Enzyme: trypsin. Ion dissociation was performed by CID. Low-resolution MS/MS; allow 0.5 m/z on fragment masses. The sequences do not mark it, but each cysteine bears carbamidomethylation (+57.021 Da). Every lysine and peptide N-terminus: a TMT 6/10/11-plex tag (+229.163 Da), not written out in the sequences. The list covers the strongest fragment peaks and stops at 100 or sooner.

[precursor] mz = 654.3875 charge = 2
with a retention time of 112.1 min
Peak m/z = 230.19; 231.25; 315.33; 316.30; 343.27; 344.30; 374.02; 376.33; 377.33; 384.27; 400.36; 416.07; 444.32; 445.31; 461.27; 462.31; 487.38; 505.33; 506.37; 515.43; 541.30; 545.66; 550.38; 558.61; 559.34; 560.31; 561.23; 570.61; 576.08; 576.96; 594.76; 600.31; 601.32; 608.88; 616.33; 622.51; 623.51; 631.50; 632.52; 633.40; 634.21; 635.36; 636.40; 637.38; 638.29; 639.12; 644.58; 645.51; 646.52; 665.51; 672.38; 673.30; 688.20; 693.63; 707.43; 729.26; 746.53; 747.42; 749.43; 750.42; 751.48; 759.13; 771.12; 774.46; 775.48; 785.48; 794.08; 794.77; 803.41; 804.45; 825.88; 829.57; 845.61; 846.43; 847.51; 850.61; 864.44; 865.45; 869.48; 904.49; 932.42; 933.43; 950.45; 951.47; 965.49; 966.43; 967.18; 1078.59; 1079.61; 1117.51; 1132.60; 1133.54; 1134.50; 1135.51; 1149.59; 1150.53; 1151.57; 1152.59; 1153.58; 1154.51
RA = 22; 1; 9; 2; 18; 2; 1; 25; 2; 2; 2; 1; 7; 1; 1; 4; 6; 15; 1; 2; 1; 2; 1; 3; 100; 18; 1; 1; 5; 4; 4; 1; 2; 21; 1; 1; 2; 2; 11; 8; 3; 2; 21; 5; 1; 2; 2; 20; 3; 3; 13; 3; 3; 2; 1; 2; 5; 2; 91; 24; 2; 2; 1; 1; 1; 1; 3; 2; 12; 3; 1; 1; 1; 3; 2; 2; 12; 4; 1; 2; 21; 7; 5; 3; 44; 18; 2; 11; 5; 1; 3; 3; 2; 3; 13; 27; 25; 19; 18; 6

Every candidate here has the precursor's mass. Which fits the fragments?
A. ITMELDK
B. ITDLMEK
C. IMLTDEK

B.

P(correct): 99%
Peak assignments: 315.33 a(1)+, 343.27 b(1)+, 376.33 y(1)+, 377.33 y(1)+ isotope, 444.32 b(2)+, 445.31 b(2)+ isotope, 487.38 y(2)-H2O+, 505.33 y(2)+, 506.37 y(2)+ isotope, 559.34 b(3)+, 560.31 b(3)+ isotope, 636.40 y(3)+, 637.38 y(3)+ isotope, 645.51 parent-H2O++, 672.38 b(4)+, 673.30 b(4)+ isotope, 749.43 y(4)+, 750.42 y(4)+ isotope, 803.41 b(5)+, 804.45 b(5)+ isotope, 846.43 y(5)-H2O+, 847.51 y(5)-H2O+ isotope, 864.44 y(5)+, 865.45 y(5)+ isotope, 904.49 a(6)+, 932.42 b(6)+, 933.43 b(6)+ isotope, 965.49 y(6)+, 966.43 y(6)+ isotope